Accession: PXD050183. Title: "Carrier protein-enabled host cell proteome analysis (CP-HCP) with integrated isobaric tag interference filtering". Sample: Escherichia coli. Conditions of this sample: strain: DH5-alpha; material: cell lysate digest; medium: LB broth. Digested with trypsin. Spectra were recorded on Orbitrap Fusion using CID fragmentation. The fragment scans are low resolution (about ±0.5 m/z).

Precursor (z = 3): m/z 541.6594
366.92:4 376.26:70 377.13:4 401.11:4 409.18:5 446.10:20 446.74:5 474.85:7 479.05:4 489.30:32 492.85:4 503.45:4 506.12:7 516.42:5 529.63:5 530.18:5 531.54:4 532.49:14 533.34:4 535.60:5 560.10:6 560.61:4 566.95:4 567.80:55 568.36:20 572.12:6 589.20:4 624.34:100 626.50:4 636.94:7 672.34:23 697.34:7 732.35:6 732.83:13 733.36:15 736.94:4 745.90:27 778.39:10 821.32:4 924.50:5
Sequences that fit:
1) (+229.16)-SYLNALGDALK(+229.16) [99%]
Modifications: a TMT 6/10/11-plex tag on the N-terminus and a TMT 6/10/11-plex tag on K11
Molecular formula: C68[13C]8H125N15[15N]2O21
Monoisotopic mass: 1621.9445 Da
Share of listed intensity explained: 60%
Backbone bonds with an ion: 6 of 10
Protein: Inner membrane protein YebE (yebE, P33218)
Residues: 187-197
Taxon: Escherichia coli
Order not fixed by the main ion series: S1-A5
Annotated peaks:
  376.26 y1
  489.30 y2
  732.35 y5
  366.92 y5^2+
  778.39 b5
  446.10 b6^2+
  474.85 b7^2+
  532.49 b8^2+
  567.80 b9^2+
  624.34 b10^2+
  377.13 y1 isotope